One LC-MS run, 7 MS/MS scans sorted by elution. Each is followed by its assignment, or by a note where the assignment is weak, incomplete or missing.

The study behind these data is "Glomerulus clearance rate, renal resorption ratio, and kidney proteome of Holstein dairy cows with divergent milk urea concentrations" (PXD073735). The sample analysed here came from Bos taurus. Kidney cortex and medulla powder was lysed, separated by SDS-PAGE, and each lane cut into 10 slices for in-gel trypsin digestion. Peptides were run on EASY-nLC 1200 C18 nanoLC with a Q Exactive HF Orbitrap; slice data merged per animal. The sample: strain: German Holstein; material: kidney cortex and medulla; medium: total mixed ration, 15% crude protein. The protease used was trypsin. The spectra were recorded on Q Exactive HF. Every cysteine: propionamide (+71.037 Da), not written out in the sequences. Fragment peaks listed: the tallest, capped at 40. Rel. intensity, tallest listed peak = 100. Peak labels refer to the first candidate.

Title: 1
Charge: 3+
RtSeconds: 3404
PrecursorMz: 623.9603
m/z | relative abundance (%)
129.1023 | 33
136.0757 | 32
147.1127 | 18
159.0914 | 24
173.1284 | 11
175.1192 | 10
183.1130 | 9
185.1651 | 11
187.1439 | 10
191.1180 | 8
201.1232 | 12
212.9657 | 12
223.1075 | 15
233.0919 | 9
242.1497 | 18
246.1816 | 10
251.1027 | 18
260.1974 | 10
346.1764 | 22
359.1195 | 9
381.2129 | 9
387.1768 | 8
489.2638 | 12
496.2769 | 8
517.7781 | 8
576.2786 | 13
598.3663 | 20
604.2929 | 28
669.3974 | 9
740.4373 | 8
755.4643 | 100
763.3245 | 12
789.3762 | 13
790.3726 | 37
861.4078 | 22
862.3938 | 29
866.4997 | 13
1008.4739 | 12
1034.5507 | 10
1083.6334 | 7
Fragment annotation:
147.1127  y1
246.1816  y2
489.2638  y4
604.2929  y5
790.3726  y6
861.4078  y7
1008.4739  y8
763.3245  b6
862.3938  b7
129.1023  y1-H2O
387.1768  y6-NH3 2+
359.1195  int. NED
159.0914  Imm-W
Best match: FKNEDEVFAWN[Deamidated]NEVK
Reliability: 0.95
Next best: FKNEDEVFAWNN[Deamidated]EVK 0.05
Too few site-determining ions to place the modification firmly.

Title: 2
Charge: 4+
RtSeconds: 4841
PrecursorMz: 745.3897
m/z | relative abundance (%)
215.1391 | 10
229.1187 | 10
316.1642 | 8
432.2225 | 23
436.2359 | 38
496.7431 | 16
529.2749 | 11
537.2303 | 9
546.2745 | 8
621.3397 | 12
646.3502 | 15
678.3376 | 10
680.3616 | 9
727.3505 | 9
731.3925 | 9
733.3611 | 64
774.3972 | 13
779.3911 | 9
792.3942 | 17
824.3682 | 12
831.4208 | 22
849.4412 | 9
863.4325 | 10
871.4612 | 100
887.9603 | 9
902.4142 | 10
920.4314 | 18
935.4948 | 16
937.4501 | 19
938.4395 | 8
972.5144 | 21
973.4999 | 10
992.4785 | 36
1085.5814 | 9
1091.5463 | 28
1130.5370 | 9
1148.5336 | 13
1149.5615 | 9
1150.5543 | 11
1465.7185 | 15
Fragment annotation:
727.3505  y8
824.3682  y9
937.4501  y10
1150.5543  y12
1465.7185  y15
733.3611  y15 2+
831.4208  y17 2+
887.9603  y18 2+
621.3397  b6
792.3942  b8
863.4325  b9
432.2225  b9 2+
992.4785  b10
496.7431  b10 2+
1091.5463  b11
546.2745  b11 2+
920.4314  y10-NH3
935.4948  y19-H2O 2+
1085.5814  y22-NH3 2+
774.3972  b8-H2O
229.1187  int. DL
316.1642  int. PAF
529.2749  int. PAFNV
Best match: HIADLAGNAEVILPVPAFNVIN[Ammonia-loss]GGSHAGNK
Reliability: 0.35
Next best: something else 0.65

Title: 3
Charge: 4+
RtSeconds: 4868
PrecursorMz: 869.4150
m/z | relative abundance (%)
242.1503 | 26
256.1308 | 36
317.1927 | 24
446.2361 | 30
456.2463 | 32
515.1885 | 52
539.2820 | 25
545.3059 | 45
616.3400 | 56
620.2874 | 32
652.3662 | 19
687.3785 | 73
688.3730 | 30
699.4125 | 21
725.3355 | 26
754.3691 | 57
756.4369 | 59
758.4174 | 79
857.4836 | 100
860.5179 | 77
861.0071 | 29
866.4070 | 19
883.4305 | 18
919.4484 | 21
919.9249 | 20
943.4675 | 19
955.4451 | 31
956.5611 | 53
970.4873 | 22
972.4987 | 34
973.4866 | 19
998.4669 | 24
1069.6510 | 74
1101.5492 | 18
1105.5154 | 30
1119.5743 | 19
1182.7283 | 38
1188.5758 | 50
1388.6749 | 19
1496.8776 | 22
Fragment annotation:
317.1927  y3
446.2361  y4
545.3059  y5
616.3400  y6
687.3785  y7
758.4174  y8
857.4836  y9
972.4987  y10
1101.5492  y11
1188.5758  y12
998.4669  b9
256.1308  b3-H2O
242.1503  int. VAA
515.1885  int. PCQD
Best match: SSVPCQDPITGENLASCLQAQSEDVAAAVEAAR isolated at M+2
Reliability: 0.80
Next best: something else 0.20

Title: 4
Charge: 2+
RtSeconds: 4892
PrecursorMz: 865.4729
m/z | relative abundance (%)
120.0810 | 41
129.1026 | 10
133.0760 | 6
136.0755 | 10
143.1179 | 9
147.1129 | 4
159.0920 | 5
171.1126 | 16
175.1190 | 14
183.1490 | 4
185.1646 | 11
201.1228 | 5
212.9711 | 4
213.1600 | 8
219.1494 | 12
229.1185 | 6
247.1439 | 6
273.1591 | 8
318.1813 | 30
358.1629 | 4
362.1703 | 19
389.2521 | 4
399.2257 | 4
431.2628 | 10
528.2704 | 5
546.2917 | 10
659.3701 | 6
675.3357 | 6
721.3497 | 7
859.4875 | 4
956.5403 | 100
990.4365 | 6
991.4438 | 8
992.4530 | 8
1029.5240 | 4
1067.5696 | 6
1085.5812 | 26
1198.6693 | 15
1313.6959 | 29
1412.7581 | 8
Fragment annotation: no assignments
Best match: not identified

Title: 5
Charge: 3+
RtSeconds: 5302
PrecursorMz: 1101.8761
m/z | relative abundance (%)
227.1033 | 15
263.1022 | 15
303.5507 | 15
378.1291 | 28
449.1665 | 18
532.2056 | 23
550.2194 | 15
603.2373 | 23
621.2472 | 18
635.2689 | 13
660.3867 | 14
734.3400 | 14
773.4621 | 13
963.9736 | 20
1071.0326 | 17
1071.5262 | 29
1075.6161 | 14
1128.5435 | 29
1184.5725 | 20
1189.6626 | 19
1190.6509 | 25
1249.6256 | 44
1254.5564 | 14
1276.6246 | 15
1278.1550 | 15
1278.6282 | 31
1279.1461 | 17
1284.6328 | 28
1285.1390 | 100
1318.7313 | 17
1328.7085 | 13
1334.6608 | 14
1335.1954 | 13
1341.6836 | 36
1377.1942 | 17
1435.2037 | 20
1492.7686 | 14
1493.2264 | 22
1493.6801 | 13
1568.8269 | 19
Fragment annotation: no assignments
Best match: unassigned

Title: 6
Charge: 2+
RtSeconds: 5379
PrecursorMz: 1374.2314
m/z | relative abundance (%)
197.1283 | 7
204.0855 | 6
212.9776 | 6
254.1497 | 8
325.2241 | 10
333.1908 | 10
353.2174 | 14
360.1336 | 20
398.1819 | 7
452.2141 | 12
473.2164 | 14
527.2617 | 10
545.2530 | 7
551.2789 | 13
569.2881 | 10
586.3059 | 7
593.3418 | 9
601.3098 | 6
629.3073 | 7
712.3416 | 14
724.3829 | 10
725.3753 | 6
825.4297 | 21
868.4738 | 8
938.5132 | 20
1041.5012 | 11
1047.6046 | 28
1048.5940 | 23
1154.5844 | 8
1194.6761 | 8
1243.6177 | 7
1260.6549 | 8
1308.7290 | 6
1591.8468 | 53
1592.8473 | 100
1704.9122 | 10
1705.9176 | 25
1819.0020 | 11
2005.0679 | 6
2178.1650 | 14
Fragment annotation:
333.1908  y2
593.3418  y4
724.3829  y5
1047.6046  y8
1194.6761  y9
1591.8468  y12
569.2881  b6
1041.5012  b10
1154.5844  b11
452.2141  b5-H2O
551.2789  b6-H2O
254.1497  int. PVG
353.2174  int. PVGV
360.1336  int. CGQ
398.1819  int. PWN
473.2164  int. CGQI
527.2617  int. PVGVC
545.2530  int. PWNF
1592.8473  y12 13C
Best match: SEPVGVCGQIIPWNFPLLMFLWK isolated at M+2
Reliability: 0.75
Next best: SEPVGVCGQIIPWN[Deamidated]FPLLMFLWK isolated at M+1 0.10
Either deamidation, or the instrument picked a heavier isotope.

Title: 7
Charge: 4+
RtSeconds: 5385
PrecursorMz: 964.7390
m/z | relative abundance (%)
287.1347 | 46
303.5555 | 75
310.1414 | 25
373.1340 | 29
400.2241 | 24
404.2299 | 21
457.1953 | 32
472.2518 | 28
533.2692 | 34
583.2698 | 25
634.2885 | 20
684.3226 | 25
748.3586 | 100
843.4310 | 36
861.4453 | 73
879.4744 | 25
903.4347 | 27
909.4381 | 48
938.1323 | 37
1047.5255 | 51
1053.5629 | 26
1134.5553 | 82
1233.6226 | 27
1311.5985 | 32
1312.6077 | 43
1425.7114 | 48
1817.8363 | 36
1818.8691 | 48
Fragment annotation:
404.2299  y3
533.2692  y4
748.3586  y6
861.4453  y7
1047.5255  y8
1134.5553  y9
1233.6226  y10
909.4381  y15 2+
373.1340  b4
583.2698  b6
1312.6077  b12
1425.7114  b13
843.4310  y7-H2O
287.1347  int. TGQ
684.3226  int. PTEEQV
Best match: GGEEPLPEGLFWLLVTGQIPTEEQVSWLSQEWAK isolated at M+2
Reliability: 0.90